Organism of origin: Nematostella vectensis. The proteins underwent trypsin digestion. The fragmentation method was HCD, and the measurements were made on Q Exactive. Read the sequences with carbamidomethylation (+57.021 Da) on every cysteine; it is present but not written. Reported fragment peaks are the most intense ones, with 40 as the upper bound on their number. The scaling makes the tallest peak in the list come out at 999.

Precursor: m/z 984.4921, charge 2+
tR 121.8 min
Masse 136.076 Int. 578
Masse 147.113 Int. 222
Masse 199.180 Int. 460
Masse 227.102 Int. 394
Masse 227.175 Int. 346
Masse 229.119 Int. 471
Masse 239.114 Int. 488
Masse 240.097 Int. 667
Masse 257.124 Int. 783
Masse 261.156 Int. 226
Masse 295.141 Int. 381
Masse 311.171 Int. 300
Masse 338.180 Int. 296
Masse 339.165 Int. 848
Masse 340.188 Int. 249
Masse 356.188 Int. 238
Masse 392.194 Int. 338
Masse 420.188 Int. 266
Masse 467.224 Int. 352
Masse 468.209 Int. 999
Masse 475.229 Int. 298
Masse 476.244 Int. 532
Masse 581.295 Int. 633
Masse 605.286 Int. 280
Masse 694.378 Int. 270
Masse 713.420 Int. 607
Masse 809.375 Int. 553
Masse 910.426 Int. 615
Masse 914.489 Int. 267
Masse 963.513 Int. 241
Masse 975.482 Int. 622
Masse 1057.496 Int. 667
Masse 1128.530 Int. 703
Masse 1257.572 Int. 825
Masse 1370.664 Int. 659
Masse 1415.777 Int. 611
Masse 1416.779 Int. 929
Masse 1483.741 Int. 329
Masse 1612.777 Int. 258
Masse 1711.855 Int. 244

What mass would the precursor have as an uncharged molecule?
With 1.00728 as the proton mass, (m/z − 1.00728) × 2 = 1966.970 Da.

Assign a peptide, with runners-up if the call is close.
QQVELLEAFTGFETNNK, 0.99

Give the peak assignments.
y1 147.11
LL-CO internal 199.18
LL internal 227.18
VE internal 229.12
b2-H2O 239.11
b2-NH3 240.10
b2 257.12
y2 261.16
b3-H2O 338.18
b3-NH3 339.17
b3 356.19
b4-H2O 467.22
b4-NH3 468.21
y4 476.24
b5-NH3 581.30
y5 605.29
b6-NH3 694.38
y7 809.38
y8 910.43
p-H2O²⁺ 975.48
y9 1057.50
y10 1128.53
y11 1257.57
y12 1370.66
y13 1483.74
y14 1612.78
y15 1711.86

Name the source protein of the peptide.
Rho termination factor-like N-terminal domain-containing protein (NEMVEDRAFT_v1g232141, A7RR56), residues 100 to 116.

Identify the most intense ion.
The peak at m/z 468.209 is b4-NH3: the first 4 residues (QQVE), charge 1+ after loss of ammonia.

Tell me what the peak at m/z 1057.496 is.
The peak at m/z 1057.496 comes from y9, that is, the last 9 residues (FTGFETNNK), charge 1+.

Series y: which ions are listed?
y1, y2, y4, y5, y7, y8, y9, y10, y11, y12, y13, y14 and y15.